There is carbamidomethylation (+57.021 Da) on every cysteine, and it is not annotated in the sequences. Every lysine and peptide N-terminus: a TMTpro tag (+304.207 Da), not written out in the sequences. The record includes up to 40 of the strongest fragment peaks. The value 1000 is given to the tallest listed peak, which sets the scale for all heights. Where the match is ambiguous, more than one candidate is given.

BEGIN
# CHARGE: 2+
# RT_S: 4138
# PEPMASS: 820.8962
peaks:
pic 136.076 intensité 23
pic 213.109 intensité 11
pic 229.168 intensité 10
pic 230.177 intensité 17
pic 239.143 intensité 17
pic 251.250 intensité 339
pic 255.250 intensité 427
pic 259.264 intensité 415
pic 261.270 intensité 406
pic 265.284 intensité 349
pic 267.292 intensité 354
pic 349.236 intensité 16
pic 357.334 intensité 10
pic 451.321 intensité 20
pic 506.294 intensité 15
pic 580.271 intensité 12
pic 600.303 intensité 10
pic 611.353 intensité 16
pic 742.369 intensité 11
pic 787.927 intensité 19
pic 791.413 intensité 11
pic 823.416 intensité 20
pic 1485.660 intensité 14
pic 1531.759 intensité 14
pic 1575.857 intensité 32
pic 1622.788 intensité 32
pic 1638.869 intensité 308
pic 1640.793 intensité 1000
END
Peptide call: CDESSFCK (prob. 55%)
Observed mass: 1639.778 Da
Assigned peaks: y1 451.32 | y2 611.35 | b2 580.27 | parent 1640.79

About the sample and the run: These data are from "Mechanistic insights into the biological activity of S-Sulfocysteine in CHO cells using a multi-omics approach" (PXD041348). Taxonomy: Cricetulus griseus. The sample: run type: fraction series; strain: CHO-K1 GS; material: cells; extract: tryptic peptides, high pH reversed-phase fraction; fraction: fraction 2. Digestion protease: trypsin. Measured on timsTOF Pro.